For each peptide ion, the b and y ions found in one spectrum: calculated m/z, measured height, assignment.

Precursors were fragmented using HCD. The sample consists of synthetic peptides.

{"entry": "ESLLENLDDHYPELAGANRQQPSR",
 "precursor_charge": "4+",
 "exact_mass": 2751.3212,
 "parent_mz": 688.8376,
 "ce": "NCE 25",
 "mzs": [175.119,217.082,330.166,475.252,507.265,542.784,651.977,712.374,727.686,770.700,793.905,808.395,846.089,875.100],
 "intensities": [0.03,0.08,0.06,0.05,0.07,0.06,0.21,0.21,0.57,1.00,0.06,0.64,0.19,0.05],
 "ion": ["y(1)","b(2)","b(3)","y(13)+++","y(9)++","y(10)++","y(17)+++","y(13)++","y(19)+++","y(20)+++","y(14)++","y(21)+++","y(22)+++","y(23)+++"]}

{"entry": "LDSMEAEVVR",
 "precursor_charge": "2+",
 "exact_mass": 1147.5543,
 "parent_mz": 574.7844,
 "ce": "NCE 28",
 "mzs": [175.119,229.118,274.187,316.150,351.693,373.256,417.213,447.191,460.729,502.298,518.242,573.336,576.233,647.271,702.378,776.313,833.419,875.382,920.451,1035.478],
 "intensities": [0.10,0.62,0.10,0.32,0.01,0.14,0.04,0.02,0.06,0.23,0.01,0.69,0.03,0.03,1.00,0.01,0.30,0.01,1.00,0.44],
 "ion": ["y(1)","b(2)","y(2)","b(3)","y(6)++","y(3)","y(7)++","b(4)","y(8)++","y(4)","y(9)++","y(5)","b(5)","b(6)","y(6)","b(7)","y(7)","b(8)","y(8)","y(9)"]}

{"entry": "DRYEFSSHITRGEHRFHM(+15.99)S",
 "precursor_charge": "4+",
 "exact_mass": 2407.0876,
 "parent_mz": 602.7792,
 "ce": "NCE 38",
 "mzs": [106.050,253.085,272.135,399.674,415.690,435.199,464.893,508.581,511.720,564.241,586.773,624.635,637.296,693.838,696.836,711.310,719.344,762.368,789.868,798.342,805.884,858.398,885.374],
 "intensities": [0.57,0.21,0.16,0.11,0.09,0.16,0.10,0.14,0.14,1.00,0.88,0.10,0.19,0.39,0.11,0.43,0.69,0.18,0.14,0.20,0.12,0.20,0.44],
 "ion": ["y(1)","y(2)","b(2)","b(6)++","y(6)++","b(3)","b(11)+++","y(12)+++","b(8)++","b(4)","y(9)++","b(15)+++","y(10)++","y(11)++","b(11)++","b(5)","b(17)+++","y(12)++","b(13)++","b(6)","y(13)++","b(14)++","b(7)"]}